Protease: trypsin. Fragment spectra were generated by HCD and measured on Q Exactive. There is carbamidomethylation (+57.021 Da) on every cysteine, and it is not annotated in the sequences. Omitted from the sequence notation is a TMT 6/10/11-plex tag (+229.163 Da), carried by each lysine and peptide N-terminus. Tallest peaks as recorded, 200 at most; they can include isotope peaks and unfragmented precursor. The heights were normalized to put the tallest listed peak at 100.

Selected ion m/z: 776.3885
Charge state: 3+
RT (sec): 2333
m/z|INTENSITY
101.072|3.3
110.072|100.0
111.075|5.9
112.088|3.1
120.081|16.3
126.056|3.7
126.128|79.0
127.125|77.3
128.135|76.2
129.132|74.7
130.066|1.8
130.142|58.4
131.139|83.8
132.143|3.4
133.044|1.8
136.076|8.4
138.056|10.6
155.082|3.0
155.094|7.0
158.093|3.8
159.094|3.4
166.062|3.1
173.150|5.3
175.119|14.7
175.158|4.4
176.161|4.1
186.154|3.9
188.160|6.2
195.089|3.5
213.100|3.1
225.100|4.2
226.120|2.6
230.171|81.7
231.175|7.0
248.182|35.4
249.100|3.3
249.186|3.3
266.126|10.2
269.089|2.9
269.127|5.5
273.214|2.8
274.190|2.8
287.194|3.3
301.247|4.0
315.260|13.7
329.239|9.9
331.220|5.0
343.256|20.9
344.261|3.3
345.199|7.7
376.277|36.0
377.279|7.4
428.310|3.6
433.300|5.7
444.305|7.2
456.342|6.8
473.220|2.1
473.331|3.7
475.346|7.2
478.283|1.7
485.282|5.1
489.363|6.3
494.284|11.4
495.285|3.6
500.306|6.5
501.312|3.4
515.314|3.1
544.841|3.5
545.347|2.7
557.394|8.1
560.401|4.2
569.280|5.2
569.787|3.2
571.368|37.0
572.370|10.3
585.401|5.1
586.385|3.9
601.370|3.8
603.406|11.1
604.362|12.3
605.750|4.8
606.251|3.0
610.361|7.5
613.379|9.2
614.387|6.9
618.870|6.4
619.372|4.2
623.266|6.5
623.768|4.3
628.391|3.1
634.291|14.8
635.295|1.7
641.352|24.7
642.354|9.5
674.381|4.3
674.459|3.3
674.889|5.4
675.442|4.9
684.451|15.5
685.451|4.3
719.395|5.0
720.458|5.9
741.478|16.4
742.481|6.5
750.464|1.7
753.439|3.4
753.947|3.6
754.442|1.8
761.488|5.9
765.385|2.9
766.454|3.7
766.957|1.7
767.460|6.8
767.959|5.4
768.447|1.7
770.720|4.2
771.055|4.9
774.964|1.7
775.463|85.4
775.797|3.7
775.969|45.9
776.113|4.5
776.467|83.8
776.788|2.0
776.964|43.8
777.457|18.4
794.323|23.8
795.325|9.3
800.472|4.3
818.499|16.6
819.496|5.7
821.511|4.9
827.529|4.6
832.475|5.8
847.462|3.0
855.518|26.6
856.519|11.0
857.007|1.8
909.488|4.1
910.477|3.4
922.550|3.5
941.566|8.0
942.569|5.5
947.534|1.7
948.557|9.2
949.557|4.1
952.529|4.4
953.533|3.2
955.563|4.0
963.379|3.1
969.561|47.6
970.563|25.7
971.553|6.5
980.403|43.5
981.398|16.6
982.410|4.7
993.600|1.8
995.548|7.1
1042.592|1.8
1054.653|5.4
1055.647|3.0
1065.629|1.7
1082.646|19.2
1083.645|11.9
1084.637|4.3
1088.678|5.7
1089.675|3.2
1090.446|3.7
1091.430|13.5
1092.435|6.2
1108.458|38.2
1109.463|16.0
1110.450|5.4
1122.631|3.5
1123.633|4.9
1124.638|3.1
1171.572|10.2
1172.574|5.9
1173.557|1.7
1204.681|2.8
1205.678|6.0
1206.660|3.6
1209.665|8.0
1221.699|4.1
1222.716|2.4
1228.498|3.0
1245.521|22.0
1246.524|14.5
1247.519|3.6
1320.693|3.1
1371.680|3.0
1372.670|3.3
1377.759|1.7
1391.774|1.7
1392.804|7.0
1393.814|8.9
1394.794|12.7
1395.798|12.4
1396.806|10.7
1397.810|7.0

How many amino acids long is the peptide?
It has 18 residues.

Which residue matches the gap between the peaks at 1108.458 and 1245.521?
Subtraction gives 137.063, which matches the residue mass of histidine (H) (137.059).

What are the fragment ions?
| m/z | ion |
|---|---|
| 175.119 | y1 |
| 634.291 | y6 |
| 794.323 | y7 |
| 980.403 | y8 |
| 1108.458 | y9 |
| 1245.521 | y10 |
| 623.266 | y10^2+ |
| 343.256 | b1 |
| 456.342 | b2 |
| 571.368 | b3 |
| 684.451 | b4 |
| 741.478 | b5 |
| 855.518 | b6 |
| 969.561 | b7 |
| 1082.646 | b8 |
| 610.361 | b9^2+ |
| 674.381 | b10^2+ |
| 158.093 | y1-NH3 |
| 963.379 | y8-NH3 |
| 1090.446 | y9-H2O |
| 1091.430 | y9-NH3 |
| 1228.498 | y10-NH3 |
| 952.529 | b7-NH3 |
| 1065.629 | b8-NH3 |
| 315.260 | a1 |
| 941.566 | a7 |
| 1054.653 | a8 |
| 770.720 | precursor-NH3^3+ |
| 266.126 | internal HQ |
| 101.072 | imm. Q |
| 110.072 | imm. H |
| 112.088 | imm. R-NH3 |
| 133.044 | imm. C(cam) |
| 159.094 | imm. W |
| 230.171 | whole tag |
| 126.128 | reporter |
| 127.125 | reporter |
| 128.135 | reporter |
| 129.132 | reporter |
| 130.142 | reporter |
| 131.139 | reporter |
| 111.075 | imm. H 13C |
| 132.143 | reporter 13C |
| 231.175 | whole tag 13C |
| 344.261 | b1 13C |
| 572.370 | b3 13C |
| 623.768 | y10^2+ 13C |
| 635.295 | y6 13C |
| 674.889 | b10^2+ 13C |
| 685.451 | b4 13C |
| 742.481 | b5 13C |
| 771.055 | precursor-NH3^3+ 13C |
| 795.325 | y7 13C |
| 856.519 | b6 13C |
| 942.569 | a7 13C |
| 953.533 | b7-NH3 13C |
| 970.563 | b7 13C |
| 981.398 | y8 13C |
| 982.410 | y8 13C2 |
| 1055.647 | a8 13C |
| 1083.645 | b8 13C |
| 1092.435 | y9-NH3 13C |
| 1109.463 | y9 13C |
| 1246.524 | y10 13C |
| 1247.519 | y10 13C2 |

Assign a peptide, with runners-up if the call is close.
ILDLGNNIHQWCGSNSNR (confident)

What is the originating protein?
Gelsolin (GSN, P06396), residues 217 to 234.